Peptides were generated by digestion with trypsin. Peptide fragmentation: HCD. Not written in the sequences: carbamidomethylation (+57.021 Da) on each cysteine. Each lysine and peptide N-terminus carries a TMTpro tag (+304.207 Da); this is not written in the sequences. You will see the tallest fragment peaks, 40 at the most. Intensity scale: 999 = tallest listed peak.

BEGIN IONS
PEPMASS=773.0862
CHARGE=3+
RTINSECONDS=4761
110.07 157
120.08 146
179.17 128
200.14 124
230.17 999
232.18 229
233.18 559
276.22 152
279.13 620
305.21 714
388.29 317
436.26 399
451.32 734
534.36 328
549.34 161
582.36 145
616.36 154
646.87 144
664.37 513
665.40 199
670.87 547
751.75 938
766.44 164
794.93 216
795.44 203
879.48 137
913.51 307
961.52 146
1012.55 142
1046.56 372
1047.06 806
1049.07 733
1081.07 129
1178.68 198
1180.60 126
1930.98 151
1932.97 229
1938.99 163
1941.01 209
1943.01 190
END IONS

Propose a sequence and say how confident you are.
{"MLDKEDFTM(ox)MK": 0.98}

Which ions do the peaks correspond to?
451.32: y(1)
582.36: y(2)
436.26: b(1)
549.34: b(2)
664.37: b(3)
670.87: b(6)^2
794.93: b(8)^2
766.44: y(4)-CH4SO
913.51: y(5)-CH4SO
751.75: precursor-CH4SO^3
120.08: immonium F
305.21: intact tag

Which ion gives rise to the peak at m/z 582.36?
Peak m/z 582.36 -> y(2): the last 2 residues (MK), charge 1+.

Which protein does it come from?
Glycogen [starch] synthase, muscle (GYS1, P13807, Homo sapiens), residues 419 to 429.